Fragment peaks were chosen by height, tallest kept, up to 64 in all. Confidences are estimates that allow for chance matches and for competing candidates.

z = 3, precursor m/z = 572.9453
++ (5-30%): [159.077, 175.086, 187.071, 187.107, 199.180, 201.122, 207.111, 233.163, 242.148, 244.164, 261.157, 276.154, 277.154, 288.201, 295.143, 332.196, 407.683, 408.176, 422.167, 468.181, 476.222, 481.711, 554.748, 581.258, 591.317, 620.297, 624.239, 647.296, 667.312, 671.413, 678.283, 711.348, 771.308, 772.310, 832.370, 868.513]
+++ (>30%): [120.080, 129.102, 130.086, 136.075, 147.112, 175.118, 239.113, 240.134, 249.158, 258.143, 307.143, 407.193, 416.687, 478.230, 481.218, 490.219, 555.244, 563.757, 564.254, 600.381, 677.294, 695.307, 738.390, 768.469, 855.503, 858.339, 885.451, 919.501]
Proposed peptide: HTDNINHFFIAMEK, high
Mods: none
Chemical formula: C77H113N21O22S
Calculated mass: 1715.8090 Da
Precursor error: +3.0 ppm
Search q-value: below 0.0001
From protein: IQGAP1 (MEDL_1903, A0A8S3PRI4)
Neutral mass: 1715.814 Da
Fragment matches: 120.080 [imm F] | 129.102 [y1-H2O] | 130.086 [y1-NH3] | 147.112 [y1] | 233.163 [internal FI-CO] | 239.113 [b2] | 258.143 [y2-H2O] | 261.157 [internal FI] | 276.154 [y2] | 295.143 [internal FF] | 332.196 [internal FIA] | 407.193 [y3] | 407.683 [b7-H2O 2+] | 408.176 [b7-NH3 2+] | 416.687 [b7 2+] | 468.181 [b4] | 478.230 [y4] | 481.218 [b8-H2O 2+] | 481.711 [b8-NH3 2+] | 490.219 [b8 2+] | 554.748 [b9-H2O 2+] | 555.244 [b9-NH3 2+] | 563.757 [b9 2+] | 564.254 [b9 2+ 13C] | 581.258 [b5] | 591.317 [y5] | 620.297 [b10 2+] | 647.296 [b11-NH3 2+] | 667.312 [a6] | 677.294 [b6-H2O] | 678.283 [b6-NH3] | 695.307 [b6] | 738.390 [y6] | 832.370 [b7] | 885.451 [y7]

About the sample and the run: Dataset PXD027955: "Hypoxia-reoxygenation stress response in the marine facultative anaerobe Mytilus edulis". Sample organism: Mytilus edulis. Recorded for this sample: material: digestive gland mitochondria; extract: phosphoprotein enrichment; treatment: normoxic control. Protease for the digest: trypsin. The instrument was Q Exactive.